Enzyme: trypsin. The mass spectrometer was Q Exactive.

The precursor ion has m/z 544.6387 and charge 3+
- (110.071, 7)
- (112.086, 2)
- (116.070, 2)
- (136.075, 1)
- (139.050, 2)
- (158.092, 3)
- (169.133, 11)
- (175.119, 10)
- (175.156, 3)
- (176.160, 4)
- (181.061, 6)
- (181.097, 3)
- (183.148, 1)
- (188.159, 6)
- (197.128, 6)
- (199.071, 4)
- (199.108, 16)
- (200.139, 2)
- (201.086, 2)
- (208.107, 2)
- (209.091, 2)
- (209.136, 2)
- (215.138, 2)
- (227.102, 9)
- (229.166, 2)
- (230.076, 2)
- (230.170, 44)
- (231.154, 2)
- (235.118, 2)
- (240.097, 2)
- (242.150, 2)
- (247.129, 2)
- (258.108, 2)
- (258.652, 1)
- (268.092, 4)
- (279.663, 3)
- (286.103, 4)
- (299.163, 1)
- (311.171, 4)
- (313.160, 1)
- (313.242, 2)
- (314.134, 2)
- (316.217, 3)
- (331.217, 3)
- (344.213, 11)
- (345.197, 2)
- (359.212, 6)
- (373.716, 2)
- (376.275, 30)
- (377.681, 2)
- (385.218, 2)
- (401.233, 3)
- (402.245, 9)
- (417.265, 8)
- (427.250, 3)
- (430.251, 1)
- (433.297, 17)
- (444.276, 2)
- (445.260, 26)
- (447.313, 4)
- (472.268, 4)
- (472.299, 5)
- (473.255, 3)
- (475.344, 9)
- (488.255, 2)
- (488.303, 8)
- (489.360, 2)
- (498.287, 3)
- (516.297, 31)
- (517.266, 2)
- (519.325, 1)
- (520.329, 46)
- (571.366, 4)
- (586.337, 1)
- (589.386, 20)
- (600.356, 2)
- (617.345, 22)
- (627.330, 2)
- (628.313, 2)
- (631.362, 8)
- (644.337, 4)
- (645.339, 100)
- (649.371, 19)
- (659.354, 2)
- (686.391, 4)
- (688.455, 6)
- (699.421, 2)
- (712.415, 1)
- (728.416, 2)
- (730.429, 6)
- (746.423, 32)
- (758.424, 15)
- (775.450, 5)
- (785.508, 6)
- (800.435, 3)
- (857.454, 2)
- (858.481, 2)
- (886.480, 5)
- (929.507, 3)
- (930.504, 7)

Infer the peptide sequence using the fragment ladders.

Precursor m/z = 544.6387, charge = 3+, neutral mass = 1630.894 Da.

y ions read from the C-terminal end; the starting point is water plus a proton (19.018):
y1 376.275: +357.257 = K(+229.16)
y2 433.297: +57.022 = G
y3 520.329: +87.032 = S
y4 649.371: +129.042 = E
y5 746.423: +97.052 = P
What is left from the last y ion to MH+: 885.48 = residues not identified by this step

In the b series, reading runs from the N-terminus and begins at a proton (1.007):
b1 344.213: +343.206 = N with the terminal +229.16
b2 445.260: +101.047 = T
b3 516.297: +71.037 = A
b4 645.339: +129.042 = E
b5 758.424: +113.085 = L/I
b6 886.480: +128.056 = Q

The peptide matched here is [TMT6plex]-NTAELQPESGK[TMT6plex]; its mass is calculated as 1630.893 Da. The ladders do not distinguish L from I.

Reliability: confident
Fragment annotation: 645.339 = b4, 520.329 = y3, 230.170 = cleaved tag, 746.423 = y5, 516.297 = b3, 376.275 = y1, 445.260 = b2, 617.345 = a4, 649.371 = y4, 433.297 = y2, 199.108 = PE-CO internal, 758.424 = b5, 344.213 = b1, 227.102 = PE internal, 488.303 = a3, 417.265 = a2, 631.362 = y4-H2O, 730.429 = a5, 886.480 = b6, 316.217 = a1, 427.250 = b2-H2O, 498.287 = b3-H2O, 242.150 = LQ internal, 209.091 = PE-H2O internal, 628.313 = b4-NH3, 728.416 = y5-H2O, 627.330 = b4-H2O, 857.454 = y6-NH3, 373.716 = y5++, 201.086 = AE internal, 314.134 = PES internal